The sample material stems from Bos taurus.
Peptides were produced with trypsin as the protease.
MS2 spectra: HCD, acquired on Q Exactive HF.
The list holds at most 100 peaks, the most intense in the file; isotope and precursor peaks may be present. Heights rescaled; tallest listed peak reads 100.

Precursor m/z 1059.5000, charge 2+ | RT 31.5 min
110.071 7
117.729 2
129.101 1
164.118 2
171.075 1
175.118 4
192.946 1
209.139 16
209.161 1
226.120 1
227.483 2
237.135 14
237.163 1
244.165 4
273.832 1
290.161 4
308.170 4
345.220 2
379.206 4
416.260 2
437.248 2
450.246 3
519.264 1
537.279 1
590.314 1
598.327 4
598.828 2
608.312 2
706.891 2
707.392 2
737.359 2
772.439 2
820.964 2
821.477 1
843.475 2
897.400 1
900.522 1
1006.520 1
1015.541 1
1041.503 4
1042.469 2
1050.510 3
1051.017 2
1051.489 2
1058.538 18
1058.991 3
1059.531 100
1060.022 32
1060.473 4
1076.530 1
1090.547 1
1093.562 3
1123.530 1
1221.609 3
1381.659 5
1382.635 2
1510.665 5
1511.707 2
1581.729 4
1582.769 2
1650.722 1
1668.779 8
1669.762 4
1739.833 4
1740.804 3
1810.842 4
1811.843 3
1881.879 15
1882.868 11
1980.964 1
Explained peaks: y(1) +R (175.118), y(3) +GL (345.220), y(4) +A (416.260), y(7) +QEV (772.439), y(8) +A (843.475), y(9) +Y (1006.520), y(10) +S (1093.562), y(11) +Q (1221.609), y(12) +C(cam) (1381.659), y(14) +AE (1581.729), y(15) +S (1668.779), y(16) +A (1739.833), y(17) +A (1810.842), y(18) +A (1881.879), y(19) +V (1980.964), b(2) +HV (237.135), b(3) +A (308.170), b(4) +A (379.206), b(5) +A (450.246), b(6) +S (537.279), b(7) +A (608.312), b(8) +E (737.359), b(9) +C(cam) (897.400), y(10)-NH3 (1076.530), y(15)-H2O (1650.722), b(3)-H2O (290.161), b(6)-H2O (519.264), b(7)-H2O (590.314), a(2) (209.139), parent-H2O^2 (1050.510), immonium H (110.071), parent-H2O^2 M+1 (1051.017), y(17) M+1 (1811.843), y(18) M+1 (1882.868)
Proposed peptides:
- HVAAASAEC(cam)QSYAQEVAGLR, probability 99%
Modifications: carbamidomethylation on C9
Formula: C88H140N28O31S
Theoretical neutral mass: 2116.9960 Da
Matched intensity: 39%
Cleavages seen: 16 of 19
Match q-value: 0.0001
Neutral mass: 2116.985 Da